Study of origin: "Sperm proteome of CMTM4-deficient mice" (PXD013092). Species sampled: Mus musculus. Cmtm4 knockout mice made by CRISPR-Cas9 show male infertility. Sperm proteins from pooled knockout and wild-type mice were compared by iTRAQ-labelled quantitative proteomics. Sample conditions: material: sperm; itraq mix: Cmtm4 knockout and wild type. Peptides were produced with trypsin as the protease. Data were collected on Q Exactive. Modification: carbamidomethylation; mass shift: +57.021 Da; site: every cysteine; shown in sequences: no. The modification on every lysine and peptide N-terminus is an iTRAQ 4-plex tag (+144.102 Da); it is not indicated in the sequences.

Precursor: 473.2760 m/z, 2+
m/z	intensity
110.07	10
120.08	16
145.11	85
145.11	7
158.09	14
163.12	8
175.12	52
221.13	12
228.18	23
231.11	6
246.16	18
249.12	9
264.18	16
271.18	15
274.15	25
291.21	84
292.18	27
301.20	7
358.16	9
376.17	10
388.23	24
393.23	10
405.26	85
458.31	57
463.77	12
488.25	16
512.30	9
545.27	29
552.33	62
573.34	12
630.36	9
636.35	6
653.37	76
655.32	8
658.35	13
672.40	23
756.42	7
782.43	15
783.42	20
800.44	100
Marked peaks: 175.12 is y1 | 458.31 is y4 | 573.34 is y5 | 672.40 is y6 | 274.15 is b1 | 488.25 is b3 | 545.27 is b4 | 658.35 is b5 | 158.09 is y1-NH3 | 271.18 is y2-NH3 | 246.16 is a1 | 630.36 is a5 | 145.11 is tag ion
Proposed sequence: EVDGLLR 0.99
Modifications: only the fixed ones
Chemical formula: C38[13C]3H72N11[15N]O13
Precursor mass error: -4.0 ppm
Explained intensity: 35%
Bonds covered: 6 of 6
Measured neutral mass: 944.537 Da
Residues whose order the peaks leave open: none